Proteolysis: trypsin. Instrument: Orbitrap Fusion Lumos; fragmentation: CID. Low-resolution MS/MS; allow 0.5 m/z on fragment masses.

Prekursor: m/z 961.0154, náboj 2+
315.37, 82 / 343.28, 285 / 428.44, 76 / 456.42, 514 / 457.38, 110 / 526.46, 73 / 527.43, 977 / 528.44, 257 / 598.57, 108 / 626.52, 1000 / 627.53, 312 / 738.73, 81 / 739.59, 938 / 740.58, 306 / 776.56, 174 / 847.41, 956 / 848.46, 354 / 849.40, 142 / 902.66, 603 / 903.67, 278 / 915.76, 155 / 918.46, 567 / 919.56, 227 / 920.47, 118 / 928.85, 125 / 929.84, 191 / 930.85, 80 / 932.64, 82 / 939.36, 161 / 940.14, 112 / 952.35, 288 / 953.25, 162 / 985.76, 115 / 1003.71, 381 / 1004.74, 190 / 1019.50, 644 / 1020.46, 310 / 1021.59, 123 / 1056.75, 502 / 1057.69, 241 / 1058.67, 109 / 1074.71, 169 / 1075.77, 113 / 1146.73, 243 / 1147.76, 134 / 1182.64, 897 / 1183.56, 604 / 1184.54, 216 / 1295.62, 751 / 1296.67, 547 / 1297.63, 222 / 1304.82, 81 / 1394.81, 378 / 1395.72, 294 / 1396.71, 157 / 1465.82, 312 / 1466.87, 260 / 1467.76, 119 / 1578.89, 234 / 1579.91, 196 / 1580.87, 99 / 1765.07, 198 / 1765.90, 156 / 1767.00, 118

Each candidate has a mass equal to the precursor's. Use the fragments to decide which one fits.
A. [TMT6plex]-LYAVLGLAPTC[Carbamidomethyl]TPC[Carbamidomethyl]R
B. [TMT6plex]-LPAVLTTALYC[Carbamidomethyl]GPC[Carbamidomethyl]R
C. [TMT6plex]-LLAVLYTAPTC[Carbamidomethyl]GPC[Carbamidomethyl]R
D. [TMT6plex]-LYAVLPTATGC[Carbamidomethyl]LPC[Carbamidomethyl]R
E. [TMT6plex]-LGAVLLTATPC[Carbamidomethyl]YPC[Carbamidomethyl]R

The peptide is [TMT6plex]-LLAVLYTAPTC[Carbamidomethyl]GPC[Carbamidomethyl]R (C). Matches among the b and y ions: 3 for A, 2 for B, 16 for C, 3 for D and 3 for E.

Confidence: 99%
Identified fragments: a1 315.37, b1 343.28, a2 428.44, b2 456.42, b2 M+1 457.38, b3 527.43, b3 M+1 528.44, a4 598.57, b4 626.52, b4 M+1 627.53, b5 739.59, b5 M+1 740.58, y7 847.41, y7 M+1 848.46, b6 902.66, b6 M+1 903.67, y8 918.46, y8 M+1 919.56, p-H2O 2+ 952.35, b7-H2O 985.76, b7 1003.71, b7 M+1 1004.74, y9 1019.50, y9 M+1 1020.46, b8-H2O 1056.75, b8-H2O M+1 1057.69, b8 1074.71, b8 M+1 1075.77, y10 1182.64, y10 M+1 1183.56, y11 1295.62, y11 M+1 1296.67, y12 1394.81, y12 M+1 1395.72, y13 1465.82, y13 M+1 1466.87, y14 1578.89, y14 M+1 1579.91